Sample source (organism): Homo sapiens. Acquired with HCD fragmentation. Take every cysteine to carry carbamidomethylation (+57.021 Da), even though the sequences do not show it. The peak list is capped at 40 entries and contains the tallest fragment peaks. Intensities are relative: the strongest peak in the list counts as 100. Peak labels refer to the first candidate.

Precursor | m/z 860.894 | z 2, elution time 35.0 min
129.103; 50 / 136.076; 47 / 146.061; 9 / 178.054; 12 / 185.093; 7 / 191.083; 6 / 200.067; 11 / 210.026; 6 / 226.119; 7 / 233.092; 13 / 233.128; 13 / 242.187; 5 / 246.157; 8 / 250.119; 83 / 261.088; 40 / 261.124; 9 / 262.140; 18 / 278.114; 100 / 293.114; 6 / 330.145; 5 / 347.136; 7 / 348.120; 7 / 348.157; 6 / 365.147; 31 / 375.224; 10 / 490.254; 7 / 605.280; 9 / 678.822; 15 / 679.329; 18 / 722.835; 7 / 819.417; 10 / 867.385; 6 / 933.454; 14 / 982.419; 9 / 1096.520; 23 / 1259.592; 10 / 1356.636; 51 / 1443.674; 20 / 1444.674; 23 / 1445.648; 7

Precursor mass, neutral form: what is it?
The m/z less the proton mass (1.00728), all multiplied by 2, is 1719.773 Da.

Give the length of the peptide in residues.
Its length is 14 residues.

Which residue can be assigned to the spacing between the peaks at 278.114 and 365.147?
The match is serine (S): gap 87.033, residue mass 87.032.

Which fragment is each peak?
y2 +KD 262.140, y3 +L 375.224, y4 +D 490.254, y5 +D 605.280, y7 +TI 819.417, y8 +N 933.454, y9 +Y 1096.520, y10 +Y 1259.592, y11 +P 1356.636, y11(2+) 678.822, y12 +S 1443.674, b2 +NY 278.114, b3 +S 365.147, b2-NH3 261.088, b3-H2O 347.136, b3-NH3 348.120, a2 250.119, int(SP) 185.093, int(PY-CO) 233.128, int(LK) 242.187, int(PY) 261.124, int(YSP-H2O) 330.145, int(YSP) 348.157, immonium Y 136.076, y11(2+) isotope 679.329, y12 isotope 1444.674

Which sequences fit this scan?
NYSPYYNTIDDLKD, 0.99